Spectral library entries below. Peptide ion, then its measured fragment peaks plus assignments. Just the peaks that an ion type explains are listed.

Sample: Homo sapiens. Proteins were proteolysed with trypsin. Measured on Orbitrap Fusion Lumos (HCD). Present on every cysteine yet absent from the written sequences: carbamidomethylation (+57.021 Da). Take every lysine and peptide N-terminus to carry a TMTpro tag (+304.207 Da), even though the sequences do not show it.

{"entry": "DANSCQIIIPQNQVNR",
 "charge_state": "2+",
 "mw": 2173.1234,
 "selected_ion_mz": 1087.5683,
 "masses": [175.119,420.242,468.220,491.278,605.323,838.418,839.423,855.443,968.527,980.441,1065.534,1079.064,1081.610,1093.526,1194.698,1206.611,1207.613,1319.696,1320.698,1754.897],
 "heights": [97,276,67,158,99,85,86,999,345,293,72,68,246,357,121,341,397,359,367,80],
 "label": ["y1","b1","internal PQNQ","b2","b3","y7-NH3","y7-NH3 13C","y7","y8","b6","a7","p-NH3++","y9","b7","y10","b8","b8 13C","b9","b9 13C","y15"]}
Probability: 99%

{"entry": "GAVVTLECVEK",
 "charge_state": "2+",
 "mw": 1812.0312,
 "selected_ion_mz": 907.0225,
 "masses": [305.214,362.236,405.278,433.273,451.321,504.347,532.342,580.363,631.410,679.432,714.446,732.458,827.533,839.461,845.542,898.017,968.505,974.584,1081.586,1106.616,1134.614,1182.635,1233.683,1281.703,1362.725,1380.764,1451.807],
 "heights": [344,234,91,631,999,165,897,598,842,221,121,496,199,497,253,233,541,619,308,85,415,733,265,484,426,273,111],
 "label": ["whole tag","b1","a2","b2","y1","a3","b3","y2","b4","y3","b5-H2O","b5","b6-H2O","y4","b6","p-H2O++","y5","b7","y6","a8","b8","y7","b9","y8","b10","y9","y10"]}
Probability: 99%